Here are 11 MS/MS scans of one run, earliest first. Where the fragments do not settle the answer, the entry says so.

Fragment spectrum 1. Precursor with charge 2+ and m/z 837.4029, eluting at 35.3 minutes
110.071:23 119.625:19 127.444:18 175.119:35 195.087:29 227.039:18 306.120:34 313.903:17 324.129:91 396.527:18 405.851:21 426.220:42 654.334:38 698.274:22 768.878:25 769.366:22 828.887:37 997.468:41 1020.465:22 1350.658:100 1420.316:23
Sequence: HGEPQKVEDLDNHR
Confidence: very high
Labelled peaks: 175.119: y1; 426.220: y3; 654.334: y5; 769.366: y6; 997.468: y8; 1350.658: y11; 768.878: y13++; 195.087: b2; 324.129: b3; 1020.465: b9; 306.120: b3-H2O; 828.887: parent-NH3++; 110.071: imm H

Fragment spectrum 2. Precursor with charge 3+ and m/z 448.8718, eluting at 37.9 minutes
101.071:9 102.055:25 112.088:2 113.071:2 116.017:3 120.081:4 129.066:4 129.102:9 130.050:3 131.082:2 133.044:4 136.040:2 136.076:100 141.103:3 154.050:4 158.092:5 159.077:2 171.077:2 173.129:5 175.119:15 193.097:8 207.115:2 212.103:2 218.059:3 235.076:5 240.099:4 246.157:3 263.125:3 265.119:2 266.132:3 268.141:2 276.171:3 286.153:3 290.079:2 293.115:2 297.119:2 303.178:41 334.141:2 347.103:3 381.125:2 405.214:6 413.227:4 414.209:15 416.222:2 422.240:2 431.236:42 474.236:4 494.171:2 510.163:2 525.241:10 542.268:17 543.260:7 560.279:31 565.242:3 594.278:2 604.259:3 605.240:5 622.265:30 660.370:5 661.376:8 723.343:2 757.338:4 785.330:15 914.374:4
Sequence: KFEC(+57.02)GYEQGAR
Confidence: very high
Labelled peaks: 175.119: y1; 246.157: y2; 303.178: y3; 431.236: y4; 560.279: y5; 723.343: y6; 276.171: b2; 405.214: b3; 565.242: b4; 622.265: b5; 785.330: b6; 914.374: b7; 158.092: y1-NH3; 286.153: y3-NH3; 413.227: y4-H2O; 414.209: y4-NH3; 542.268: y5-H2O; 604.259: b5-H2O; 605.240: b5-NH3; 757.338: a6; 129.066: int GA; 218.059: int C(+57.02)G; 265.119: int YE-CO; 290.079: int EC(+57.02); 293.115: int YE; 347.103: int EC(+57.02)G; 381.125: int C(+57.02)GY; 494.171: int FEC(+57.02)G; 510.163: int EC(+57.02)GY; 101.071: imm Q; 102.055: imm E; 112.088: imm R-NH3; 120.081: imm F; 133.044: imm C(cam); 136.076: imm Y

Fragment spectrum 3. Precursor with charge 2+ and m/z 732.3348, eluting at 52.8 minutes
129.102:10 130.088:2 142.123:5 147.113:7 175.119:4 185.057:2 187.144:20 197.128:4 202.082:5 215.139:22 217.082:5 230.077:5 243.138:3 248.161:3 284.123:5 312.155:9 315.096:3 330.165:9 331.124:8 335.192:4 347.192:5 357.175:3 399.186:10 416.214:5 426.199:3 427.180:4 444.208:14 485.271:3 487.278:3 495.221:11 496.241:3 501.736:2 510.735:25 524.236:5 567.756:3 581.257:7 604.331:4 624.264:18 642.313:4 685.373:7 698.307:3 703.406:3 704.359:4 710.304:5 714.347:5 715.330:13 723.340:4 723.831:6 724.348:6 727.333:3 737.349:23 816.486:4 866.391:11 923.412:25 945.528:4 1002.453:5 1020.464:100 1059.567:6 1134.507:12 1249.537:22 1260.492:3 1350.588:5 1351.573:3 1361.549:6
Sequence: LTDNPGEIEC(+57.02)STK
Confidence: very high
Labelled peaks: 147.113: y1; 248.161: y2; 335.192: y3; 495.221: y4; 624.264: y5; 737.349: y6; 866.391: y7; 923.412: y8; 1020.464: y9; 510.735: y9++; 1134.507: y10; 567.756: y10++; 1249.537: y11; 1350.588: y12; 215.139: b2; 330.165: b3; 444.208: b4; 129.102: y1-H2O; 130.088: y1-NH3; 1002.453: y9-H2O; 501.736: y9-H2O++; 197.128: b2-H2O; 312.155: b3-H2O; 426.199: b4-H2O; 427.180: b4-NH3; 524.236: b5-NH3; 581.257: b6-NH3; 710.304: b7-NH3; 187.144: a2; 416.214: a4; 202.082: int DN-CO; 217.082: int TD; 230.077: int DN; 284.123: int PGE; 331.124: int TDN

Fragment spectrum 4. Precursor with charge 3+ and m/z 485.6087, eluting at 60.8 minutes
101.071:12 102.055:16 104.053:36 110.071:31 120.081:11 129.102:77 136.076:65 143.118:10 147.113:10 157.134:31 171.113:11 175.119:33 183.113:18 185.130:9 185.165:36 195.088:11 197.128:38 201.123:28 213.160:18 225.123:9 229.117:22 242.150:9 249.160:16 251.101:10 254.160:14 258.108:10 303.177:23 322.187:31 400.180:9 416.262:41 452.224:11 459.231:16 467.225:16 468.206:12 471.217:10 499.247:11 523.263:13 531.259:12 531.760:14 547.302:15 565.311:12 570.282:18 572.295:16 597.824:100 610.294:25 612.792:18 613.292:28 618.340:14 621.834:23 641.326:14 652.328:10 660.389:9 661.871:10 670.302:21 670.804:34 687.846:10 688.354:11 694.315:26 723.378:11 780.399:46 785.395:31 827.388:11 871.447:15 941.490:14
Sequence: VLVAGHDVVKDFR
Confidence: high
Labelled peaks: 175.119: y1; 322.187: y2; 565.311: y4; 572.295: y10++; 621.834: y11++; 213.160: b2; 547.302: y4-H2O; 185.165: a2; 110.071: imm H; 120.081: imm F
Another precursor seems to contribute: LDYSGHGLSGGSFR, charge 3, m/z 484.90; its peaks: 229.117: b2; 523.263: y5; 610.294: y6; 723.378: y7; 780.399: y8

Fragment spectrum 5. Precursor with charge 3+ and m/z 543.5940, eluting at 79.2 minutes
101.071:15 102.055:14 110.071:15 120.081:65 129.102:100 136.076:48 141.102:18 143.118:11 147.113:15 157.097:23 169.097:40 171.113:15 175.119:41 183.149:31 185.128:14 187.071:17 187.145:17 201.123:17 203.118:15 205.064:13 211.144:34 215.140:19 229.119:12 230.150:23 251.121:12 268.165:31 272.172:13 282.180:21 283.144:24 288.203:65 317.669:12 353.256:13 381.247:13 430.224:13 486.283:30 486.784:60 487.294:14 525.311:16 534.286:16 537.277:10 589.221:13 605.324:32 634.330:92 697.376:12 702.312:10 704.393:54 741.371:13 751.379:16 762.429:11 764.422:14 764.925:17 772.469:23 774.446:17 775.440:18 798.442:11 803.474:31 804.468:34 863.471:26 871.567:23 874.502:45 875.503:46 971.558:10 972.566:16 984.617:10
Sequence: M(+15.99)GADDFITKPFSQR
Confidence: very high
Labelled peaks: 175.119: y1; 537.277: y4; 634.330: y5; 317.669: y5++; 762.429: y6; 863.471: y7; 741.371: y13++; 205.064: b2; 589.221: b6-CH4SO; 702.312: b7-CH4SO; 101.071: imm Q; 120.081: imm F
Another precursor seems to contribute: LPAVVTTDLR, charge 2, m/z 542.82; its peaks: 211.144: b2; 282.180: b3; 288.203: y2; 381.247: b4; 605.324: y5; 704.393: y6; 874.502: y8; 971.558: y9

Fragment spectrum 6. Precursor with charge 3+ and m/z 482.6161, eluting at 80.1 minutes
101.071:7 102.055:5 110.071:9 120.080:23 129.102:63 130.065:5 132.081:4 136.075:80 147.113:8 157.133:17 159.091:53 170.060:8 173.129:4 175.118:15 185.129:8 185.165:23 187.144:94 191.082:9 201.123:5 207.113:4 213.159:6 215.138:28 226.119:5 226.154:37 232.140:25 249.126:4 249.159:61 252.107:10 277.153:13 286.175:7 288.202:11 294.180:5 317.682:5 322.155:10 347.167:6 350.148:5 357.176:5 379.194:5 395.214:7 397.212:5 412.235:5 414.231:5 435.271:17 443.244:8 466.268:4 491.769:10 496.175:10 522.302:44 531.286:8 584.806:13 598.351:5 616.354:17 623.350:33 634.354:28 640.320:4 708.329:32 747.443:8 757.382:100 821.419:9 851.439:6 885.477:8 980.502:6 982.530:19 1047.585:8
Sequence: TIAIGDKLPAATFK
Confidence: very high
Labelled peaks: 147.113: y1; 294.180: y2; 466.268: y4; 634.354: y6; 317.682: y6++; 747.443: y7; 1047.585: y10; 616.354: y12++; 215.138: b2; 286.175: b3; 129.102: y1-H2O; 277.153: y2-NH3; 187.144: a2; 357.176: int AIGD; 414.231: int IGDK; 120.080: imm F
Another precursor seems to contribute: LYWPKPEALDGR, charge 3, m/z 482.26; its peaks: 175.118: y1; 232.140: y2; 347.167: y3; 531.286: y5; 757.382: y7; 885.477: y8; 982.530: y9

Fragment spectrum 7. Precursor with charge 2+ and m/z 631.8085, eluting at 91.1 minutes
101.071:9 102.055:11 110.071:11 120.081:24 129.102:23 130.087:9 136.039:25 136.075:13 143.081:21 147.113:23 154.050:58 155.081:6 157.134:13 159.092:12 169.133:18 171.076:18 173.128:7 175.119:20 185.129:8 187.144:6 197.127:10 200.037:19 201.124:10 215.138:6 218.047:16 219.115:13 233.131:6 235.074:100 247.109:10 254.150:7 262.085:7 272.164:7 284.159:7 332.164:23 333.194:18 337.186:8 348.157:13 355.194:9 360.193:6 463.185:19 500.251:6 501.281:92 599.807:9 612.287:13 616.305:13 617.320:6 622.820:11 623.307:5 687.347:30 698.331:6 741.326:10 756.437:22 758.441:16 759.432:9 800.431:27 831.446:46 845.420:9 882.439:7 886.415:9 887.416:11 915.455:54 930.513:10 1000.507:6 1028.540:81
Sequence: SM(+15.99)LDLADPAWK
Confidence: very high
Labelled peaks: 147.113: y1; 333.194: y2; 501.281: y4; 616.305: y5; 687.347: y6; 800.431: y7; 915.455: y8; 1028.540: y9; 235.074: b2; 348.157: b3; 463.185: b4; 129.102: y1-H2O; 130.087: y1-NH3; 171.076: b2-CH4SO; 284.159: b3-CH4SO; 698.331: b7-CH4SO; 599.807: parent-CH4SO++; 157.134: int LA-CO; 185.129: int LA; 159.092: imm W

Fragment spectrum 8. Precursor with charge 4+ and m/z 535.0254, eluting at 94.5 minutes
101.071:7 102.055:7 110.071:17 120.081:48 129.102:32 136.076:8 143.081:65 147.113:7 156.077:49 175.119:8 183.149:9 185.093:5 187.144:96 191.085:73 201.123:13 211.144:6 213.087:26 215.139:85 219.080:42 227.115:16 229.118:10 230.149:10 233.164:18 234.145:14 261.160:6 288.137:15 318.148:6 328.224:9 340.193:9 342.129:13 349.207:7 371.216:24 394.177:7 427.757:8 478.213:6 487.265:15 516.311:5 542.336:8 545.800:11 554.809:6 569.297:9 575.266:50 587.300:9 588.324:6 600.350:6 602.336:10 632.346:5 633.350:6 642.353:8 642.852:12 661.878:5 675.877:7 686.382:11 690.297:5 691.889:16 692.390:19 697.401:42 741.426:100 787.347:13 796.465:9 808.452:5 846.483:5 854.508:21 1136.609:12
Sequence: TIGDVLKHPELFPDPEDSK
Confidence: very high
Labelled peaks: 147.113: y1; 234.145: y2; 478.213: y4; 575.266: y5; 288.137: y5++; 690.297: y6; 787.347: y7; 394.177: y7++; 215.139: b2; 545.800: b10++; 602.336: b11++; 675.877: b12++; 129.102: y1-H2O; 846.483: b8-H2O; 187.144: a2; 342.129: int DPE; 102.055: imm E; 110.071: imm H; 120.081: imm F
Another precursor seems to contribute: SMVEETKVPLFLAH, charge 3, m/z 534.28; its peaks: 156.077: y1; 219.080: b2; 227.115: y2; 318.148: b3; 487.265: y4; 600.350: y5; 697.401: y6

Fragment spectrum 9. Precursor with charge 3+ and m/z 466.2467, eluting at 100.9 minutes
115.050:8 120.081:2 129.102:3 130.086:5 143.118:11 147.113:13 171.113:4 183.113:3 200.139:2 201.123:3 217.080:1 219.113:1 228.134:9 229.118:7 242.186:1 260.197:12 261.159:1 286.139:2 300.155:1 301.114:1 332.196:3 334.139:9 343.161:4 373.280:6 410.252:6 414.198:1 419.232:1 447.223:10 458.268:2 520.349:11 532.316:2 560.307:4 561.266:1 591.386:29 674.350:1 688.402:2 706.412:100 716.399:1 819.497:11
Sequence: DEAADHLLLIMR
Confidence: low
Runners-up: AFSITEM(+15.99)VELLK (very low)
Different peptides fit this precursor.
Labelled peaks, taking the likeliest candidate: 532.316: y9-H2O++; 217.080: a2

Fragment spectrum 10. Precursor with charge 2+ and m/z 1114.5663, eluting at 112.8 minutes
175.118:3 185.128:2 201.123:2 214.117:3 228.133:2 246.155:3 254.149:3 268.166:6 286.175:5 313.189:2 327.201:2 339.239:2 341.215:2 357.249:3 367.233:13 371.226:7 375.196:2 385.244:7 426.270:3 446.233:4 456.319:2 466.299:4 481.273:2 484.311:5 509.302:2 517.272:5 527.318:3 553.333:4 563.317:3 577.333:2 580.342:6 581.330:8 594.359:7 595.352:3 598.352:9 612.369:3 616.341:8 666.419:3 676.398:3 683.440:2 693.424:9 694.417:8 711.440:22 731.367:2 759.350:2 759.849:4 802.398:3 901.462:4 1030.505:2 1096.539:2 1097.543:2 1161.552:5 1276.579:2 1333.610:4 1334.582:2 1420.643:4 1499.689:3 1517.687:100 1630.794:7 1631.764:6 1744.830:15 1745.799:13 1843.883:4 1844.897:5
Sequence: IATVVNLPSGDMEVADVAAEAR
Confidence: very high
Labelled peaks: 175.118: y1; 246.155: y2; 375.196: y3; 446.233: y4; 517.272: y5; 616.341: y6; 731.367: y7; 802.398: y8; 901.462: y9; 1030.505: y10; 1161.552: y11; 1276.579: y12; 1333.610: y13; 1420.643: y14; 1517.687: y15; 759.350: y15++; 1630.794: y16; 1744.830: y17; 1843.883: y18; 185.128: b2; 286.175: b3; 385.244: b4; 484.311: b5; 598.352: b6; 711.440: b7; 1499.689: y15-H2O; 268.166: b3-H2O; 367.233: b4-H2O; 466.299: b5-H2O; 580.342: b6-H2O; 581.330: b6-NH3; 693.424: b7-H2O; 694.417: b7-NH3; 357.249: a4; 456.319: a5; 683.440: a7; 201.123: int TV; 214.117: int VN; 228.133: int NL; 313.189: int VVN; 327.201: int VNL; 371.226: int ATVV; 426.270: int VVNL; 759.849: y15++ M+1; 1844.897: y18 M+1

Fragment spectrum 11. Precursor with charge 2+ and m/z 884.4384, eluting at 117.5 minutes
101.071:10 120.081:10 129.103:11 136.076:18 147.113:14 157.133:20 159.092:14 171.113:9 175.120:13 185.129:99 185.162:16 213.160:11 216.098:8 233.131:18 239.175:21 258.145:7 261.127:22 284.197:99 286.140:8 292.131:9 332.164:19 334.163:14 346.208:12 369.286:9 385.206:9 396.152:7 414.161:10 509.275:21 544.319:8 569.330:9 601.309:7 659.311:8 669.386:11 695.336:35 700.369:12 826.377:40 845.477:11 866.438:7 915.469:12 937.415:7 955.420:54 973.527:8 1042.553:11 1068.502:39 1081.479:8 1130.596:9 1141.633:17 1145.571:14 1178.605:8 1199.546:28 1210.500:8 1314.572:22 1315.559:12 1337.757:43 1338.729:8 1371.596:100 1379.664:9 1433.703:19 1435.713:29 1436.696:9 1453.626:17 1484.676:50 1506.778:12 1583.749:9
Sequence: IAVLGDMLEMGEYAQK
Confidence: very high
Labelled peaks: 147.113: y1; 346.208: y3; 509.275: y4; 695.336: y6; 826.377: y7; 955.420: y8; 1068.502: y9; 1199.546: y10; 1314.572: y11; 1371.596: y12; 1484.676: y13; 1583.749: y14; 185.129: b2; 284.197: b3; 569.330: b6; 700.369: b7; 129.103: y1-H2O; 258.145: y2-NH3; 937.415: y8-H2O; 157.133: a2; 171.113: int AV; 213.160: int VL; 286.140: int LGD; 385.206: int VLGD; 101.071: imm Q; 136.076: imm Y
Another precursor seems to contribute: AYGVSFTEPYFLGYR, charge 2, m/z 885.43; its peaks: 175.120: y1; 292.131: b3; 915.469: y7; 1145.571: y9; 1379.664: y11

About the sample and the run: Proteins were proteolysed with trypsin. Instrument used: Orbitrap Exploris 480. Fragmentation used: HCD.